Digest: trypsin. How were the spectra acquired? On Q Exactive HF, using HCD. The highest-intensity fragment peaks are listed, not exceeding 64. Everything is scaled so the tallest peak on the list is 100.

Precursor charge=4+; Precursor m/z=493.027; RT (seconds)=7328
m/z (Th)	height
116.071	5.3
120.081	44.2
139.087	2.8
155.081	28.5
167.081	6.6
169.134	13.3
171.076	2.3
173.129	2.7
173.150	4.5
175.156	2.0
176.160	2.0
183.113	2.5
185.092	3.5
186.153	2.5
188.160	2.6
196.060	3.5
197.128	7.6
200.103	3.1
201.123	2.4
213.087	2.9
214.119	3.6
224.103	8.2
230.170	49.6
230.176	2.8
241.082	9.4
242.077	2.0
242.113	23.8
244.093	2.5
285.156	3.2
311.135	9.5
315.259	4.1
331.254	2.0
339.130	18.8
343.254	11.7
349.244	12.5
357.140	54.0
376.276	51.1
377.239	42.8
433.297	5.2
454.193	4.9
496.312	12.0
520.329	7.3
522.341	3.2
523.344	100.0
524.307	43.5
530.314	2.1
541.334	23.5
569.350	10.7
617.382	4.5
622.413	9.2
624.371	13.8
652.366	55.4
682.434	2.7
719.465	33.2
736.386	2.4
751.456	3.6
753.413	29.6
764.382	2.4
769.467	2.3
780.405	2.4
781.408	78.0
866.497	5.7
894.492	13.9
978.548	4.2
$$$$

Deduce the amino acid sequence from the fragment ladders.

A neutral mass of 1968.079 Da follows from the precursor at m/z 493.027 with charge 4+.

y-ion series, C-terminus onward, starting at 19.018 (water plus a proton):
y1 376.276: +357.258 = K(+229.16)
y2 523.344: +147.068 = F
y3 622.413: +99.069 = V
y4 719.465: +97.052 = P
y(n) 978.548: +259.083 = tentatively C(+57.02) + V, or M + Q, order unknown
From the last y ion up to MH+: 990.54 = a gap of unknown composition

b series, reading in from the N-terminus, initial value a proton (1.007):
b1 377.239: +376.232 = F with the terminal +229.16
b2 524.307: +147.068 = F
b3 652.366: +128.059 = Q
b4 781.408: +129.042 = E
b5 894.492: +113.084 = L/I

Given the precursor mass, the b ion at 894.492 and the y ion at 978.548 break bonds that are 97.05 apart: P

From these steps alone: (+229.16)-FFQELP(259.083 Da)PVFK(+229.16). I and L are not distinguished.

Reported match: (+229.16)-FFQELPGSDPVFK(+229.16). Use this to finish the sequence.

The gap of 259.083 is GSD, calculated 259.080.
Peptide mass: 1968.076 Da (calculated).

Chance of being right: 99%
What each peak is:
immonium F: 120.081
internal PG: 155.081
internal PV-CO: 169.134
internal DP-CO: 185.092
internal PV: 197.128
internal DP: 213.087
internal PGS-H2O: 224.103
cleaved tag: 230.170
internal PGS: 242.113
a_1: 349.244
internal PGSD: 357.140
y_1: 376.276
b_1: 377.239
internal PGSDP: 454.193
a_2: 496.312
y_2: 523.344
b_2: 524.307
y_3: 622.413
a_3: 624.371
b_3: 652.366
y_4: 719.465
a_4: 753.413
b_4-NH3: 764.382
b_4: 781.408
a_5: 866.497
b_5: 894.492
y_7: 978.548